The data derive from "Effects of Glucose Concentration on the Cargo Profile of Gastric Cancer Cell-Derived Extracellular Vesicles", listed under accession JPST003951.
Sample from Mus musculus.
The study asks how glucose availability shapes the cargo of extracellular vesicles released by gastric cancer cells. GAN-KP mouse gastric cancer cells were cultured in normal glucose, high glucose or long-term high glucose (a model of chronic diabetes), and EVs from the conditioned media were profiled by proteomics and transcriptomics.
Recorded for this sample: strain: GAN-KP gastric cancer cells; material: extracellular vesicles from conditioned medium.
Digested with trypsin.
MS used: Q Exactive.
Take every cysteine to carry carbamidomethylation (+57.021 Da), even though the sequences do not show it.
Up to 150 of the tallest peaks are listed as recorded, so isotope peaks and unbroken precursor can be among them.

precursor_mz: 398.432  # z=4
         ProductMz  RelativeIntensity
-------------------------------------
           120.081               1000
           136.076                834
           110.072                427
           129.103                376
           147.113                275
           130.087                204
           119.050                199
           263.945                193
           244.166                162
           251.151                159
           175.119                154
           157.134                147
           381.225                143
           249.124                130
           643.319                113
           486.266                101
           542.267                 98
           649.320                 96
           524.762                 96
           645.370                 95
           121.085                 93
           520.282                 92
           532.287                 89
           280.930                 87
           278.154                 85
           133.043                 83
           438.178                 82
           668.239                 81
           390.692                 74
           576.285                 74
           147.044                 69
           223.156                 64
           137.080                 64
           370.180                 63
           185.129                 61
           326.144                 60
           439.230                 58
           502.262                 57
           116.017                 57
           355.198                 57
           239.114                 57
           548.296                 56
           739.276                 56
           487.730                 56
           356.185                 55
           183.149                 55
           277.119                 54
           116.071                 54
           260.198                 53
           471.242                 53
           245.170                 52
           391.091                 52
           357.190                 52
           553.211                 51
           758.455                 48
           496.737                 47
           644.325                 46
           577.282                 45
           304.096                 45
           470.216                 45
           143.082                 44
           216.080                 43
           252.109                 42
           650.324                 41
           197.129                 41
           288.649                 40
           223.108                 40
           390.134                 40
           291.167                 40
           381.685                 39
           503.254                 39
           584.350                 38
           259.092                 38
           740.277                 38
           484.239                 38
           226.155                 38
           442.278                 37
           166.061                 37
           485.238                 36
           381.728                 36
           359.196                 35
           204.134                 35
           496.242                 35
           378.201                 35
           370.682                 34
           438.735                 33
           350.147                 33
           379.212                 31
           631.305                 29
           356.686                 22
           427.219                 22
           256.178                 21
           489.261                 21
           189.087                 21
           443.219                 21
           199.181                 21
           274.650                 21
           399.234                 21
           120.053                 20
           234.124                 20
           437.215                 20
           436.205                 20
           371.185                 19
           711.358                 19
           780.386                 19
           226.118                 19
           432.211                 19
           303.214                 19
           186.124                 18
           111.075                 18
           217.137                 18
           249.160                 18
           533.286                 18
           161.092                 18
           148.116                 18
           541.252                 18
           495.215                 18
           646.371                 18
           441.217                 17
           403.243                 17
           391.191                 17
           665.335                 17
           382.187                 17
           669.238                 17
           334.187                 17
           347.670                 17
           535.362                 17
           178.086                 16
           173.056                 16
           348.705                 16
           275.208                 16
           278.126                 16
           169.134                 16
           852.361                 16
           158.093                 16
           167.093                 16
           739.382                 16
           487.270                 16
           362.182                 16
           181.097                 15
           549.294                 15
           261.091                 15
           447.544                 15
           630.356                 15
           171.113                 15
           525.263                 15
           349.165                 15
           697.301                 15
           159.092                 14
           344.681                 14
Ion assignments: 136.076 is imm(Y), 110.072 is imm(H), 129.103 is y1-18, 147.113 is y1, 130.087 is y1-17, 278.154 is y2, 133.043 is imm(C(cam)), 668.239 is y5, 137.080 is imm(Y) 13C, 370.180 is b6^2+, 326.144 is internal STH, 439.230 is internal STHL, 739.276 is y6, 391.091 is internal DDC, 553.211 is y4, 223.108 is a2, 740.277 is y6 13C, 370.682 is b6^2+ 13C, 489.261 is internal THLH, 437.215 is internal HLAD, 371.185 is b6^2+ 13C2, 111.075 is imm(H) 13C, 148.116 is y1 13C, 495.215 is y8^2+, 669.238 is y5 13C, 852.361 is y7, 447.544 is y11^3+
Hits:
#1 YSTHLHLADDCMK 0.99
Modifications: only the fixed ones
Chemical formula: C67H103N19O22S2
Calculated mass: 1589.6966 Da
Share of listed intensity explained: 32%
Bonds covered: 8 of 12
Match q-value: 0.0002
Order taken from the database: Y1-S2, T3-L5, D10-C11